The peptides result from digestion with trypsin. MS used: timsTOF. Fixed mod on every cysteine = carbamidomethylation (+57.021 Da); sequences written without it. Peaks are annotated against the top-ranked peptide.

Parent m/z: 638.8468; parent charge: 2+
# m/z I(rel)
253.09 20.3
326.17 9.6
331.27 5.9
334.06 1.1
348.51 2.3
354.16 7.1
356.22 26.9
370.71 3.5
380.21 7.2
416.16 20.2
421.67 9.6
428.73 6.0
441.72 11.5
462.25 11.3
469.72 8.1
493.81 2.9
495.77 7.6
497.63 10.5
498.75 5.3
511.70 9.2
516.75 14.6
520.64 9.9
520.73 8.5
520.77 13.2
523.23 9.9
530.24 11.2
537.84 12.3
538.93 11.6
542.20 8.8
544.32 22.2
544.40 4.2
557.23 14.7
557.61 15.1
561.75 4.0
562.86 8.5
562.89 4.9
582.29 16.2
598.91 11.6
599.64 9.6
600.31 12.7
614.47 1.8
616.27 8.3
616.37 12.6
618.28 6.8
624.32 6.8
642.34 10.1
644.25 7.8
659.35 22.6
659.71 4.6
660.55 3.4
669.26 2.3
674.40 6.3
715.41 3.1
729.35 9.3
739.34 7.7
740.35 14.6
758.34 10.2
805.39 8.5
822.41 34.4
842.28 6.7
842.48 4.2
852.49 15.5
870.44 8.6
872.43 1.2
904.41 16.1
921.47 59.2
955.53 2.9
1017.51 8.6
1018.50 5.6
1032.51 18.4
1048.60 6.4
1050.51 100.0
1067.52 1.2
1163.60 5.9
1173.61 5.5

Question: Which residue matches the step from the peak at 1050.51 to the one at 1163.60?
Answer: Subtraction gives 113.09, which matches the residue mass of leucine or isoleucine (L/I) (113.08).

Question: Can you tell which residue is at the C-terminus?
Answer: K, lysine.

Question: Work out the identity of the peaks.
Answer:
y8	1050.51
y7	921.47
y6	822.41
b3	356.22
y5	659.35
y4	544.32
y8-H2O	1032.51
y8-H2O++	516.75
b7	870.44
y6-NH3	805.39
y9	1163.60

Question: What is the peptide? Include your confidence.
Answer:
1. LLEVYDHLFK	0.99